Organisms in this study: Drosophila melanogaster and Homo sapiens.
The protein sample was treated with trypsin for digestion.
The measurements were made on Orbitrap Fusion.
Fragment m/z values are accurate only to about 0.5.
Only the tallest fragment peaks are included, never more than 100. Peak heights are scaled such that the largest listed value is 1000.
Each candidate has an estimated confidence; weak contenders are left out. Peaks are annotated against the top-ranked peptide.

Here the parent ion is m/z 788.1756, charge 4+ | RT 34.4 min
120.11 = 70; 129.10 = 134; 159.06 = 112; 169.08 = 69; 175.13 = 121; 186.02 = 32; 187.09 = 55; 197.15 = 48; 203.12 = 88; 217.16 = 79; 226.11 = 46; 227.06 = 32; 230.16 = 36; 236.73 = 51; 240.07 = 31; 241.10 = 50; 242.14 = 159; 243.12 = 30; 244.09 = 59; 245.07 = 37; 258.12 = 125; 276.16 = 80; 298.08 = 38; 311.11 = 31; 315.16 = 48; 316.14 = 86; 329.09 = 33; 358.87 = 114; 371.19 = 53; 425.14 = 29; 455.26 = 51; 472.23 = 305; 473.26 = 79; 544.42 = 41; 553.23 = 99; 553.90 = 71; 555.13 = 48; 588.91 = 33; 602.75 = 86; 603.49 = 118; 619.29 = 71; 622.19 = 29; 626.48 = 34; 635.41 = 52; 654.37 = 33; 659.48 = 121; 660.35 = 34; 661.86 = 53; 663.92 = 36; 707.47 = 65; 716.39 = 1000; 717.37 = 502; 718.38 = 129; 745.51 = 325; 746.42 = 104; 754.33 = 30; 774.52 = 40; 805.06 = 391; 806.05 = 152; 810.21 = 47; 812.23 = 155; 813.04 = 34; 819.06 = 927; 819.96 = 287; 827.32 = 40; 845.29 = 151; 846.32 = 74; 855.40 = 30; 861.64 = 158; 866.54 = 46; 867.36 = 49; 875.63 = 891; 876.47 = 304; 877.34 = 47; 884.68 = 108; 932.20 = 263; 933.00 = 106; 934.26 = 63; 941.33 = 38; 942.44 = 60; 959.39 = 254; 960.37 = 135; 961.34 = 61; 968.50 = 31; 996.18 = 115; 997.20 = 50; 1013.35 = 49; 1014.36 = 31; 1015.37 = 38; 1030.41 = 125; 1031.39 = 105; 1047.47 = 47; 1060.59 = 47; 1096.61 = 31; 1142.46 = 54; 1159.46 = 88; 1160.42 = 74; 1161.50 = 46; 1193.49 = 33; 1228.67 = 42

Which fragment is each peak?
m/z 120.11: immonium F
m/z 175.13: y1
m/z 203.12: b2
m/z 258.12: y2-H2O
m/z 276.16: y2
m/z 298.08: b3-H2O
m/z 316.14: b3
m/z 358.87: y6++
m/z 472.23: y4
m/z 473.26: y4 isotope
m/z 553.23: b10++
m/z 602.75: b11++
m/z 619.29: y5
m/z 659.48: b12++
m/z 716.39: y6
m/z 717.37: y6 isotope
m/z 745.51: b14++
m/z 754.33: b7
m/z 812.23: b22+++
m/z 819.06: b15++
m/z 827.32: y7-H2O
m/z 845.29: y7
m/z 846.32: y7 isotope
m/z 867.36: b8
m/z 875.63: b16++
m/z 932.20: b17++
m/z 942.44: y8-NH3
m/z 959.39: y8
m/z 960.37: y8 isotope
m/z 968.50: b9
m/z 996.18: b18++
m/z 1030.41: y9
m/z 1060.59: b19++
m/z 1159.46: y10
m/z 1160.42: y10 isotope

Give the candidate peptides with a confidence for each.
AMIKPNVLTHVIDGFIIQEANEPFPVTR
Assignment confidence: near certain, 99%
Alternatives: none

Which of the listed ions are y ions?
y1, y2, y4, y5, y6, y7, y8, y9 and y10.

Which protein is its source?
Polyhomeotic-proximal chromatin protein (ph-p, P39769, Drosophila melanogaster), residues 1299 to 1326 (not unique: other genes encoding it, 1).

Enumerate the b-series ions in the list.
b2, b3, b7, b8, b9, b10, b11, b12, b14, b15, b16, b17, b18, b19 and b22.